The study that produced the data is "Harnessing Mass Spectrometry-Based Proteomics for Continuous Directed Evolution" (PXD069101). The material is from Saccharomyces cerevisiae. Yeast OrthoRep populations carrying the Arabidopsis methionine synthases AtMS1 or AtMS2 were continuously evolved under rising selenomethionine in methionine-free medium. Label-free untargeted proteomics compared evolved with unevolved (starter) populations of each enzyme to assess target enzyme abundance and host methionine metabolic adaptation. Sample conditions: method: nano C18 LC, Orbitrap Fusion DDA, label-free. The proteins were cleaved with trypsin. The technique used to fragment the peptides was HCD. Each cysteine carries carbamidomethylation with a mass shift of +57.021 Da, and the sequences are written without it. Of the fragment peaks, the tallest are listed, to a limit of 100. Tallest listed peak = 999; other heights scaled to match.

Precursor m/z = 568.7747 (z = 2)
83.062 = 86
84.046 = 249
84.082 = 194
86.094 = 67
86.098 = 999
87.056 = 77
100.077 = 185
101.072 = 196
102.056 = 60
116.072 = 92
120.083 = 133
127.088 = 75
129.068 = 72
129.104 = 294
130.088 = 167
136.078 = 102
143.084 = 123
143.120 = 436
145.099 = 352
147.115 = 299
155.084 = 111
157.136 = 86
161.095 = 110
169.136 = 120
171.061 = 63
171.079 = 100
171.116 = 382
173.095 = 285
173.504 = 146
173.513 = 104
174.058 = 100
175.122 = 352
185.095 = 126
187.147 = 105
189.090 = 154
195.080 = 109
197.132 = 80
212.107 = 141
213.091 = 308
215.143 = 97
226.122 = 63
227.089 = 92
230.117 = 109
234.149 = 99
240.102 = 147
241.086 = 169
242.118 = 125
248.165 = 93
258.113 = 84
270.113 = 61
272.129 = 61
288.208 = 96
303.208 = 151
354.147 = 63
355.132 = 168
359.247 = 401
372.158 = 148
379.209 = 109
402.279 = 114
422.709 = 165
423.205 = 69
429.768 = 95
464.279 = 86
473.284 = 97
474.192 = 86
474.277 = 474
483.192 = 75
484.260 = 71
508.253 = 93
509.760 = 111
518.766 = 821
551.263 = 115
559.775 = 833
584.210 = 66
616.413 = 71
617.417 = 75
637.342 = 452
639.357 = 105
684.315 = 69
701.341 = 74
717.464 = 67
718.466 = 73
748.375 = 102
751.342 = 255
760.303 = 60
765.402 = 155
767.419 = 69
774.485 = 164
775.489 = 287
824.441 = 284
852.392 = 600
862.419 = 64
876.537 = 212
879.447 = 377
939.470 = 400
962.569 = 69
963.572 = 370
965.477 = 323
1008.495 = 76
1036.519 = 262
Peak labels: 84.046 is E-H2O immonium, 86.098 is L/I immonium, 87.056 is N immonium, 101.072 is a1, 102.056 is E immonium, 136.078 is Y immonium, 175.122 is y1, 230.117 is a2, 240.102 is b2-H2O, 241.086 is b2-NH3, 258.113 is b2, 288.208 is y2, 354.147 is b3-H2O, 355.132 is b3-NH3, 359.247 is y3, 372.158 is b3, 474.277 is y4, 483.192 is b4-NH3, 559.775 is precursor-H2O++, 637.342 is y5, 748.375 is y6-NH3, 760.303 is b6-H2O, 765.402 is y6, 862.419 is y7-NH3, 879.447 is y7, 1008.495 is y8
Plausible peptides:
- QENQYDALR (confident)
Modifications: none; Molecular formula: C47H73N15O18; Error: +8.0 ppm; Matched intensity: 34%; Bond coverage: 8 of 8; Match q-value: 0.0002; Taxon: Saccharomyces cerevisiae
Likely interfering peptide: ATSTGTTIVGVK (2+, m/z 567.83): 147.115 is y1, 173.095 is b2, 303.208 is y3, 402.279 is y4, 616.413 is y6, 717.464 is y7, 774.485 is y8, 962.569 is y10